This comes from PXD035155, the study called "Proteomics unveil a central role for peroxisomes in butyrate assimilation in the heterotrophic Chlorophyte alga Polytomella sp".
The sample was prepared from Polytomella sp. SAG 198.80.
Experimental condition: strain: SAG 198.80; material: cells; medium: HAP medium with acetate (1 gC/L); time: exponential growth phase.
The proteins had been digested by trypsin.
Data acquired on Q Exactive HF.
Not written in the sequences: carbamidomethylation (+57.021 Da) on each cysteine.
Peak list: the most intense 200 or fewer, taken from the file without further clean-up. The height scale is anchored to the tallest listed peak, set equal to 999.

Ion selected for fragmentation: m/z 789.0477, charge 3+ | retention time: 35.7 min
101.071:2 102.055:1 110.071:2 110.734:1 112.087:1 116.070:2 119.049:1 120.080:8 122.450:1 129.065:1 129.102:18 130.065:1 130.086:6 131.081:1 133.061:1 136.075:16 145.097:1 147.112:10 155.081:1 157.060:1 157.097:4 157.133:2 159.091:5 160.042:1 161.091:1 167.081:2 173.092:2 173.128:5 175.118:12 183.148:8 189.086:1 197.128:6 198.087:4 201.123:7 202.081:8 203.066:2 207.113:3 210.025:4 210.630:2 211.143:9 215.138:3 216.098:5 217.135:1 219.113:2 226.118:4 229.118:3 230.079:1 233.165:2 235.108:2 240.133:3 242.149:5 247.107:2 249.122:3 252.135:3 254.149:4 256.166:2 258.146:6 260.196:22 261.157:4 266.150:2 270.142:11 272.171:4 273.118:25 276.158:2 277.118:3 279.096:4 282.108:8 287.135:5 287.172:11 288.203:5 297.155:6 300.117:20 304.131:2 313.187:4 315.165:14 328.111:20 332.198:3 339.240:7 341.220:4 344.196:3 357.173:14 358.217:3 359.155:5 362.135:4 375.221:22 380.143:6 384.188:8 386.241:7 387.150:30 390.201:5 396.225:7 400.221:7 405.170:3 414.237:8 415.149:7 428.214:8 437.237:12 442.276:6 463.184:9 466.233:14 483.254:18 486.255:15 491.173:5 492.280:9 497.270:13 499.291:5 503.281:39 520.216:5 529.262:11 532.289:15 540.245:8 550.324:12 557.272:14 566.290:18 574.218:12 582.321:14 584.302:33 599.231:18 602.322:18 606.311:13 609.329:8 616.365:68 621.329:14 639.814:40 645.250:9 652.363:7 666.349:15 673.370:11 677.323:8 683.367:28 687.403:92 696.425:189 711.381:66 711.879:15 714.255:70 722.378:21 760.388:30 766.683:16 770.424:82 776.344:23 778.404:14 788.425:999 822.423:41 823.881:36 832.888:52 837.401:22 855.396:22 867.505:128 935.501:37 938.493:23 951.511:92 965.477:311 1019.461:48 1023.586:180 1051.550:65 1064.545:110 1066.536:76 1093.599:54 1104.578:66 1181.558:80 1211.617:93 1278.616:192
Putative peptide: GTGVVTSVPSDSPDDYTALQDLK (99%)
Modifications: none
Chemical formula: C101H161N25O40
Monoisotopic mass: 2364.1333 Da
Precursor error: -5.1 ppm
Cleavages seen: 14 of 22
Protein: leucine--tRNA ligase (PPAR00522_LOCUS6220, A0A7S0UUZ6)
Residues: 393-415
Neutral mass: 2364.121 Da
Assigned peaks: {"147.11": "y1", "260.20": "y2", "375.22": "y3", "503.28": "y4", "616.37": "y5", "687.40": "y6", "951.51": "y8", "1066.54": "y9", "1181.56": "y10", "1278.62": "y11", "639.81": "y11(2+)", "832.89": "y15(2+)", "216.10": "b3", "315.17": "b4", "414.24": "b5", "129.10": "y1-18", "130.09": "y1-17", "486.26": "y4-17", "823.88": "y15-18(2+)", "198.09": "b3-18", "297.16": "b4-18", "396.23": "b5-18", "497.27": "b6-18", "584.30": "b7-18", "683.37": "b8-18", "131.08": "a2", "287.17": "a4", "386.24": "a5", "240.13": "int(TGV-18)", "256.17": "int(GVV)", "258.15": "int(TGV)", "282.11": "int(PSD-18)", "300.12": "int(PSD)", "313.19": "int(ALQ)", "328.11": "int(PDD)", "357.17": "int(LQD)", "362.14": "int(DYT-18)", "380.14": "int(DYT)", "387.15": "int(PSDS)", "428.21": "int(ALQD)", "491.17": "int(PDDY)", "599.23": "int(PSDSPD)", "101.07": "Imm-Q", "136.08": "Imm-Y"}